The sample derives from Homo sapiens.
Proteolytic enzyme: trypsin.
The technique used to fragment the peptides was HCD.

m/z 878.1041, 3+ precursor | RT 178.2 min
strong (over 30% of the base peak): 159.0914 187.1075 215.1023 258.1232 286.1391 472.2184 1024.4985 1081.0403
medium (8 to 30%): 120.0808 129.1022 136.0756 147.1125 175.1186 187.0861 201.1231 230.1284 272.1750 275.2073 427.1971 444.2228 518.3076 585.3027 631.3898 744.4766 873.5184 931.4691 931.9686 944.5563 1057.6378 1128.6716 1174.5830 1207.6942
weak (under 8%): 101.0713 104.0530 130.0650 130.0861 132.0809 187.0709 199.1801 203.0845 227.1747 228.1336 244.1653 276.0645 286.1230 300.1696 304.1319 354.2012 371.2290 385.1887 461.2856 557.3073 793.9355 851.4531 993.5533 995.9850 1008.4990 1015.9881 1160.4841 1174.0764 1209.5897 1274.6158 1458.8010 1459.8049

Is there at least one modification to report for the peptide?
Yes, the peptide carries carbamidomethylation on C8 and carbamidomethylation on C12.

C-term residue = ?
K, that is, lysine.

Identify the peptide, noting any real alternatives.
DVAWLGEC[+57.0215]DQGC[+57.0215]LALAELLGWKK, probability 99%

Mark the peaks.
imm(W) 159.0914
y18²⁺ 1024.4985
b3 286.1391
b2 215.1023
a2 187.1075
y19²⁺ 1081.0403
internal AW 258.1232
b4 472.2184
y8 944.5563
y4 518.3076
y16²⁺ iso1 931.9686
internal WL-CO 272.1750
y1-H2O 129.1022
a4 444.2228
y9 1057.6378
y20²⁺ iso1 1174.5830
internal AW-CO 230.1284
y16²⁺ 931.4691
b5 585.3027
y10 1128.6716
y1 147.1125
y2 275.2073
y5 631.3898
y7 873.5184
y6 744.4766
y14²⁺ 793.9355
y15²⁺ 851.4531
imm(Q) 101.0713
y13 iso1 1459.8049
y21²⁺ 1209.5897
y13 1458.8010
y20²⁺ 1174.0764
internal LL 227.1747
internal C[+57.0215]D 276.0645
y17²⁺ 995.9850
internal LL-CO 199.1801
internal GE 187.0709
a5 557.3073
internal WL 300.1696
y1-NH3 130.0861
y18-NH3²⁺ 1015.9881
y3 461.2856

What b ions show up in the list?
b2, b3, b4 and b5.

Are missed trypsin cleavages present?
1 left uncut: after K22.

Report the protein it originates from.
NAD-dependent protein deacetylase sirtuin-2 (SIRT2, Q8IXJ6), residues 317 to 339.

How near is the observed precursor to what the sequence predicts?
Error +3.0 ppm vs. calculated m/z 878.1015.